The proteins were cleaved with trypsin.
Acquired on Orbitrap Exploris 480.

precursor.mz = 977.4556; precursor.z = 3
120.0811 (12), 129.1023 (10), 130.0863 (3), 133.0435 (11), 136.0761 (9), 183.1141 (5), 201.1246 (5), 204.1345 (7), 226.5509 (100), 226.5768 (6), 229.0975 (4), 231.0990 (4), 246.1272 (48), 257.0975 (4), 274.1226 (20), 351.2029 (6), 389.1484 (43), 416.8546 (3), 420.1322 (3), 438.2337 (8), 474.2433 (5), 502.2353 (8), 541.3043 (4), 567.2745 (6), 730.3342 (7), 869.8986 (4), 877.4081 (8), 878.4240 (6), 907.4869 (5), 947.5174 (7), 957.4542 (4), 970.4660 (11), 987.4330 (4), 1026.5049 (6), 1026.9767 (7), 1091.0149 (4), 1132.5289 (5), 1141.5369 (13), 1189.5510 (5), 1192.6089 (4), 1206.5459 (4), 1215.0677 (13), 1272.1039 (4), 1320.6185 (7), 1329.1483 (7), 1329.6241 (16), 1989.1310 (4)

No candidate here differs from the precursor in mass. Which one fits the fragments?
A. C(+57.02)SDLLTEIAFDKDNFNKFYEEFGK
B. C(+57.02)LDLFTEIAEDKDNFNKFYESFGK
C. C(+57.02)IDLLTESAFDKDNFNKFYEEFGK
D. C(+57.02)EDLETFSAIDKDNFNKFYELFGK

Answer: B, C(+57.02)LDLFTEIAEDKDNFNKFYESFGK. Series b and y, matched ions: 2 for A, 15 for B, 7 for C and 2 for D.

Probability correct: 99%
Marked peaks: 246.1272 (a2) | 389.1484 (b3) | 274.1226 (b2) | 1141.5369 (y19²⁺) | 1215.0677 (y20²⁺) | 120.0811 (imm F) | 133.0435 (a1) | 129.1023 (y1-H2O) | 136.0761 (imm Y) | 438.2337 (y4) | 502.2353 (b4) | 877.4081 (y7) | 730.3342 (y6) | 1329.1483 (y22²⁺) | 1320.6185 (y22-NH3²⁺) | 204.1345 (y2) | 567.2745 (y5) | 1026.5049 (y17²⁺) | 351.2029 (y3) | 1132.5289 (y19-H2O²⁺) | 1206.5459 (y20-NH3²⁺) | 1091.0149 (y18²⁺) | 869.8986 (y14²⁺) | 231.0990 (internal-TE) | 130.0863 (y1-NH3)